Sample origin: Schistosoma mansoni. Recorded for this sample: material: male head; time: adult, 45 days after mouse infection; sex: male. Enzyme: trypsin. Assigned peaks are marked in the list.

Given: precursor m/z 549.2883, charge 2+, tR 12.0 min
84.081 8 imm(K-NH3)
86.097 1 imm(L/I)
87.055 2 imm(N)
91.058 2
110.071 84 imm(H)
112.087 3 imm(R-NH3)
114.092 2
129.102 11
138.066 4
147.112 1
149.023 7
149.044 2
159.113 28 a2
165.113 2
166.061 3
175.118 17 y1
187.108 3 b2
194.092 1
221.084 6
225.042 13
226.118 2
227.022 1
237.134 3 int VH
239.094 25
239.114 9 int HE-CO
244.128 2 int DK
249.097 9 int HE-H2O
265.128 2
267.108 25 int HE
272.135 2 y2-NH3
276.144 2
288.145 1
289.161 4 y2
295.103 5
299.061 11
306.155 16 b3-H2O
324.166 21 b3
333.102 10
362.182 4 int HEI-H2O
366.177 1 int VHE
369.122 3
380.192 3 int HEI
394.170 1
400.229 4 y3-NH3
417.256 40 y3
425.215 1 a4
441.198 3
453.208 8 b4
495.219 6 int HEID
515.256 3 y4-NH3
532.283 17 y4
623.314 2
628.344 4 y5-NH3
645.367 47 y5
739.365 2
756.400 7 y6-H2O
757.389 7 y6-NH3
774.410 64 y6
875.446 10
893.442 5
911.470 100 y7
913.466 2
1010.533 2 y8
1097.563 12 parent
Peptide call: SVHEIDKNR (confidence 99%)
Precursor mass error: -0.4 ppm
Matched intensity: 80%
Bond coverage: 8 of 8
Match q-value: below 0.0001
Precursor neutral mass: 1096.562 Da
Order not fixed by the main ion series: none